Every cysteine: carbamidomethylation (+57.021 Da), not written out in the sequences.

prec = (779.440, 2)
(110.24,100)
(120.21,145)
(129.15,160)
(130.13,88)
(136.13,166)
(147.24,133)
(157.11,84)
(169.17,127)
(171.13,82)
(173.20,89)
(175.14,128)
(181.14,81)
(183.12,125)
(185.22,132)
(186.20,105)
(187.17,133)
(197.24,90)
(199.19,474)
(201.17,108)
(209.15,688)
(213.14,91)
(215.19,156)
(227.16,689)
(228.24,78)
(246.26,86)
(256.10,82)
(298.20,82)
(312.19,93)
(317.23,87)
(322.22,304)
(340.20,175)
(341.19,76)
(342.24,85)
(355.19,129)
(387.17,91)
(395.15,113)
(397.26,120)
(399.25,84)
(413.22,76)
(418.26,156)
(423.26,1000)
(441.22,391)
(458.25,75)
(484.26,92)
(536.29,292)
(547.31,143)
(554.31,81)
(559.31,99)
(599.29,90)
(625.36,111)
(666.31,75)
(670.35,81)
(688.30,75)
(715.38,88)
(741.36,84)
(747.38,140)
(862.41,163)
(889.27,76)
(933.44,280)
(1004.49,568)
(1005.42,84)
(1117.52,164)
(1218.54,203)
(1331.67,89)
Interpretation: [+26.0157]-VTITIAADSIETAVK
How sure: 0.85
Monoisotopic mass: 1556.8661 Da
Explained intensity: 65%
Bonds covered: 11 of 14
Precursor neutral mass: 1556.865 Da
Order not shown by the fragments: V1-T2, S9-I10, V14-K15
Identified fragments:
246.26  y2
317.23  y3
418.26  y4
547.31  y5
747.38  y7
862.41  y8
933.44  y9
1004.49  y10
1117.52  y11
559.31  y11++
1218.54  y12
1331.67  y13
666.31  y13++
227.16  b2
340.20  b3
441.22  b4
554.31  b5
625.36  b6
129.15  y1-H2O
458.25  y9-H2O++
209.15  b2-H2O
322.22  b3-H2O
423.26  b4-H2O
536.29  b5-H2O
199.19  a2
312.19  a3
413.22  a4
1005.42  y10 iso1

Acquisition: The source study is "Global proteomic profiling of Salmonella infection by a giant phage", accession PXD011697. This one is from Salmonella phage SPN3US. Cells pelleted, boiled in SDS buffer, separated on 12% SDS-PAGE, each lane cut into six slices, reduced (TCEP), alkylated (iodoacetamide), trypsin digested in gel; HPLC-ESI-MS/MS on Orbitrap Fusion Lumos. Experimental condition: material: cells; medium: M9CA medium with glucose. The peptides result from digestion with trypsin. Note that the instrument was Orbitrap Fusion Lumos. MS2 resolution: low (0.5 m/z tolerance).